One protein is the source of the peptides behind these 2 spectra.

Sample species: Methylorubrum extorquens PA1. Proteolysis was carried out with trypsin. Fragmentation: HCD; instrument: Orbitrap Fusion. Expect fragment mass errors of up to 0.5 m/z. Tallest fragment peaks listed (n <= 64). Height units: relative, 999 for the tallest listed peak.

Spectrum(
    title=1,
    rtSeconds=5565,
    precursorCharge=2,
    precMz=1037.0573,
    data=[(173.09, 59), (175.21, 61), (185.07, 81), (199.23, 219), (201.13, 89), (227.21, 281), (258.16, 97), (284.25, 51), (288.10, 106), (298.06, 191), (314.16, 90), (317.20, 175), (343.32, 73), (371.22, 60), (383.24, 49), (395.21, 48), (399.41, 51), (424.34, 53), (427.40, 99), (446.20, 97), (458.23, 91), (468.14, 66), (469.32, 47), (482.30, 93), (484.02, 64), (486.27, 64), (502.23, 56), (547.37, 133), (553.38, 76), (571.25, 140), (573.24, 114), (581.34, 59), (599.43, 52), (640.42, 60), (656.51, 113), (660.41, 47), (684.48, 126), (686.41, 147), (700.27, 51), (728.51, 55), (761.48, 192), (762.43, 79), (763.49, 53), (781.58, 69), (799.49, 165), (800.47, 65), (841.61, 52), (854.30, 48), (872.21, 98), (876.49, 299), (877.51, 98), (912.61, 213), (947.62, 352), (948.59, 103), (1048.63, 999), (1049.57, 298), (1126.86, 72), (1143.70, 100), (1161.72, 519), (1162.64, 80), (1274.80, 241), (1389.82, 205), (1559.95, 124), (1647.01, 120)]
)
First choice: ILAESGLDLITADTLTEAAR
Match confidence: firm, 99%
Annotation:
1048.63,y10
1161.72,y11
947.62,y9
876.49,y8
1049.57,y10 M+1
227.21,b2
1274.80,y12
199.23,a2
912.61,b9
1389.82,y13
761.48,y7
317.20,y3
799.49,b8
686.41,y13-18(2+)
571.25,b6
547.37,y5
684.48,b7
1559.95,y15
1647.01,y16
656.51,a7
948.59,y9 M+1
1143.70,y11-18
427.40,b4
877.51,y8 M+1
446.20,y4
1162.64,y11 M+1
762.43,y7 M+1
553.38,b6-18
1126.86,b11
781.58,b8-18
800.47,b8 M+1
486.27,a5
175.21,y1
581.34,y11(2+)
399.41,a4
660.41,y6

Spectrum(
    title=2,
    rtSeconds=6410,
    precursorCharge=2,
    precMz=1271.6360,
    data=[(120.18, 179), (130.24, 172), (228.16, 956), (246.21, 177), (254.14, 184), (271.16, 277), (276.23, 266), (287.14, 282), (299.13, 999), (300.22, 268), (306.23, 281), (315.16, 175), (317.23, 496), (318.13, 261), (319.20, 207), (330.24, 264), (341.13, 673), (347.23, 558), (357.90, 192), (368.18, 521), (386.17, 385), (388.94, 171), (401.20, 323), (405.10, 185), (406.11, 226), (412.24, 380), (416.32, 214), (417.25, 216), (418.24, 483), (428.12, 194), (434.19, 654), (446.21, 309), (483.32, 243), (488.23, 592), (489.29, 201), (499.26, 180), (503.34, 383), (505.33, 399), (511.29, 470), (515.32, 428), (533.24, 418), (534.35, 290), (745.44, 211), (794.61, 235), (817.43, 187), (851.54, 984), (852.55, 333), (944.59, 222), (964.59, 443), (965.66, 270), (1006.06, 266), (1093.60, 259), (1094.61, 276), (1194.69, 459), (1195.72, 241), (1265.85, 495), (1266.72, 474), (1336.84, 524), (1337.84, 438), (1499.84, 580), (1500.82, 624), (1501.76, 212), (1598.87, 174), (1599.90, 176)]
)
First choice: GAVAFSPDQAVYAATELGGSFWAVK
Match confidence: firm, 99%
Annotation:
299.13,b4
851.54,y8
228.16,b3
1500.82,y14 M+1
1499.84,y14
1336.84,y13
317.23,y3
1265.85,y12
1266.72,y12 M+1
1194.69,y11
964.59,y9
1337.84,y13 M+1
515.32,b6-18
533.24,b6
505.33,a6
503.34,y4
852.55,y8 M+1
446.21,b5
271.16,a4
965.66,y9 M+1
1093.60,y10
1195.72,y11 M+1
794.61,y7
944.59,b10
745.44,b8
120.18,F immonium
246.21,y2
1599.90,y15 M+1
1598.87,y15
130.24,y1-17

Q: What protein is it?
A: Succinate--CoA ligase [ADP-forming] subunit beta (mtkA, A0A1S1P402).

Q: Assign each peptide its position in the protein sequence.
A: GAVAFSPDQAVYAATELGGSFWAVK (22-46), ILAESGLDLITADTLTEAAR (360-379).

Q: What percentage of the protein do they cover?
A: Coverage: 45 of 390 residues, 12%.